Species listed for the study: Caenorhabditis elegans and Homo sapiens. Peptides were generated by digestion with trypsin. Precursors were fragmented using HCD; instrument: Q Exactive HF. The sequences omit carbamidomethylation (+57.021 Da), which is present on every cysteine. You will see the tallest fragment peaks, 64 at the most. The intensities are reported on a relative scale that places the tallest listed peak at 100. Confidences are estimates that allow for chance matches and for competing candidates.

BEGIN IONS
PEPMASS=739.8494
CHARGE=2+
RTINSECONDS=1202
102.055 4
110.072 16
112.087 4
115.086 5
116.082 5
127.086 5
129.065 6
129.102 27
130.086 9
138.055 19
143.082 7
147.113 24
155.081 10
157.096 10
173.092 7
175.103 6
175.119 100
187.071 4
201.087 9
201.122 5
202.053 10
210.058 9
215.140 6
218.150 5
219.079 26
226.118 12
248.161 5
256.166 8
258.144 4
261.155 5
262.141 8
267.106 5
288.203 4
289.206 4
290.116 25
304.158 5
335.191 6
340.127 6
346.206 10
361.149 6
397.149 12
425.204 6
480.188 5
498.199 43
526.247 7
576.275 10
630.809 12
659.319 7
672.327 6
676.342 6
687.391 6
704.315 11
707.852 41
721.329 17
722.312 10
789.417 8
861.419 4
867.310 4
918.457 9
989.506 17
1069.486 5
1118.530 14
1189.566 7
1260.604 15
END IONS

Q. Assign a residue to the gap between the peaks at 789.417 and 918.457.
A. The peaks are 129.040 apart, matching glutamate (E) with residue mass 129.043.

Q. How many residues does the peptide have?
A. 15 residues in total.

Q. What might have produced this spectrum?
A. {"AM(+15.99)AAEAEATRDAGAK": "almost certain"}

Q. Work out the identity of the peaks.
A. imm E 102.055, imm R-17 112.087, y1-18 129.102, y1-17 130.086, y1 147.113, b2-64 155.081, y2-17 201.122, y2 218.150, b2 219.079, b3-64 226.118, y3-17 258.144, b3 290.116, y4 346.206, b4 361.149, y13^2 630.809, y14-64^2 672.327, y14^2 704.315, y8 789.417, y9 918.457, y10 989.506, b11-64 1069.486, y11 1118.530, y12 1189.566, y13 1260.604

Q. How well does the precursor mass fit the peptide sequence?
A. Computed m/z 739.8488, giving +0.8 ppm error.

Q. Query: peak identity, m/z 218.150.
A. The identity of the m/z 218.150 peak is y2: the last 2 residues (AK), charge 1+.

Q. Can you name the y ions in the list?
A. y1, y2, y4, y8, y9, y10, y11, y12, y13 and y14.

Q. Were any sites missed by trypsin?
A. 1: after R10.